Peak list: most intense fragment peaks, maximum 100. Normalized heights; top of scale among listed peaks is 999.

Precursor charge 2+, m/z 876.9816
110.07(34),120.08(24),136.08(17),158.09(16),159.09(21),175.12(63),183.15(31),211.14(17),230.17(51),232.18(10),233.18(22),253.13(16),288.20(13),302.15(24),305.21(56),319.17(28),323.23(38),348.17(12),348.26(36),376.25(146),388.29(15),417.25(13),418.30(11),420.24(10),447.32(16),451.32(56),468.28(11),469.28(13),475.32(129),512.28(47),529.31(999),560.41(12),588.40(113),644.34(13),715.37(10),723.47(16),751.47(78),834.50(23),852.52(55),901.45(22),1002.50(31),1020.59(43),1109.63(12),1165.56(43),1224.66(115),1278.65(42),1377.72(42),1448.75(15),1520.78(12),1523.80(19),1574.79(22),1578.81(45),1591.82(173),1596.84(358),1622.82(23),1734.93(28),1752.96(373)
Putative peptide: (tmtpro)-AVLYTWADPIGSR, confident, 99%
Mods: a TMTpro tag on the N-terminus
Elemental formula: C75[13C]7H126N18[15N]2O22
Calculated mass: 1751.9531 Da
Error: -2.5 ppm
Intensity explained: 72%
Cleavages seen: 10 of 12
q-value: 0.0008
Source protein: Vacuolar protein sorting-associated protein 13A (LOC103054112, A0A9F2WHS5)
Residues: 389-401
Organism: Python bivittatus
What each peak is: 136.08 [imm(Y)], 158.09 [y1-NH3], 159.09 [imm(W)], 175.12 [y1], 183.15 [int(PI-CO)], 211.14 [int(PI)], 302.15 [y3-NH3], 305.21 [cleaved tag], 319.17 [y3], 348.26 [a1], 376.25 [b1], 447.32 [a2], 475.32 [b2], 512.28 [y5-NH3], 529.31 [y5], 560.41 [a3], 588.40 [b3], 644.34 [y6], 715.37 [y7], 723.47 [a4], 751.47 [b4], 834.50 [b5-H2O], 852.52 [b5], 901.45 [y8], 1002.50 [y9], 1020.59 [b6-H2O], 1109.63 [b7], 1165.56 [y10], 1224.66 [b8], 1278.65 [y11], 1377.72 [y12], 1752.96 [precursor]

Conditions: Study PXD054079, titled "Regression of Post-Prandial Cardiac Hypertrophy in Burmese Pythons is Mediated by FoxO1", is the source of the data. Taxonomy: Python bivittatus. Experimental condition: material: heart ventricle tissue; mixed: pooled feeding timepoints (TMT multiplex). Enzyme used for proteolysis: trypsin. The mass spectrometer used for acquisition was Q Exactive HF-X. Note that fragments of known charge are reported as if singly charged.